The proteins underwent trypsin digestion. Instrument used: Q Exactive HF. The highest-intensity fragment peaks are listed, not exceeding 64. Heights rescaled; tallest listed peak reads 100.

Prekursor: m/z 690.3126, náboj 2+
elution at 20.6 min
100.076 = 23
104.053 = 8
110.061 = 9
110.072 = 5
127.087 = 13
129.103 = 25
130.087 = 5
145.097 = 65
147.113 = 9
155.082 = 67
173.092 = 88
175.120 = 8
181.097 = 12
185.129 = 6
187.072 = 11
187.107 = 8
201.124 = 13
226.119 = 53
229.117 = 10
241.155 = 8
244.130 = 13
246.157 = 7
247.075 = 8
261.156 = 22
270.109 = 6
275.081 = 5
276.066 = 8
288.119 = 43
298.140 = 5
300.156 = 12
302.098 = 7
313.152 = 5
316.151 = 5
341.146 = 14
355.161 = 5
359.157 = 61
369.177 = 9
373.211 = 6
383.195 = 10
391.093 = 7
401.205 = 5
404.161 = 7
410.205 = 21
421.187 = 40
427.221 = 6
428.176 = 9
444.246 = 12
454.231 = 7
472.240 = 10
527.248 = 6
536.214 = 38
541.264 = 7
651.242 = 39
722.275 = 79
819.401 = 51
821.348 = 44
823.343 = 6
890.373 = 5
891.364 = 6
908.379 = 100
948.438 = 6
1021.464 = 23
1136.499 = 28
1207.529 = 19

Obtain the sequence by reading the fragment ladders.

For the precursor at m/z 690.3126 in charge state 2+, the neutral mass is 1378.611 Da.

In the y series, reading runs from the C-terminus and begins at water plus a proton (19.018):
y1 147.113: +128.095 = K
y2 261.156: +114.043 = N
y3 421.187: +160.031 = C(+57.02)
y4 536.214: +115.027 = D
y5 651.242: +115.028 = D
y6 722.275: +71.033 = A
y7 821.348: +99.073 = V
y8 908.379: +87.031 = S
y9 1021.464: +113.085 = L/I
y10 1136.499: +115.035 = D
y11 1207.529: +71.030 = A
Delta (MH+ - last y): 172.09 = perhaps A + T (order unknown)

b series, N-terminal residue first, counted from a proton (1.007):
b2 173.092: +172.085 = perhaps A + T (order unknown)
b3 244.130: +71.038 = A
b4 359.157: +115.027 = D
b5 472.240: +113.083 = L/I

These singly charged ions give only part of the sequence: <gap 172.085>ADLSVADDC(cam)NK. L stands for leucine or isoleucine, which have the same mass.

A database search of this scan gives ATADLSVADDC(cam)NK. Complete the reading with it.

172.085: AT, 172.085 by calculation
Total: 1378.603 Da calculated, 1378.611 Da from the precursor.

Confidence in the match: near certain
Peak assignments:
129.103  y1-H2O
130.087  y1-NH3
145.097  a2
147.113  y1
155.082  b2-H2O
173.092  b2
187.072  AD internal
187.107  SV internal
201.124  LS internal
226.119  b3-H2O
229.117  DL internal
244.130  b3
261.156  y2
270.109  TAD-H2O internal
275.081  C(cam)N internal
276.066  DC(cam) internal
288.119  TAD internal
298.140  DLS-H2O internal
300.156  ADL internal
302.098  ADD internal
316.151  DLS internal
341.146  b4-H2O
359.157  b4
391.093  DDC(cam) internal
401.205  TADL internal
404.161  y3-NH3
421.187  y3
444.246  a5
454.231  b5-H2O
472.240  b5
536.214  y4
541.264  b6-H2O
651.242  y5
722.275  y6
821.348  y7
890.373  y8-H2O
908.379  y8
1021.464  y9
1136.499  y10
1207.529  y11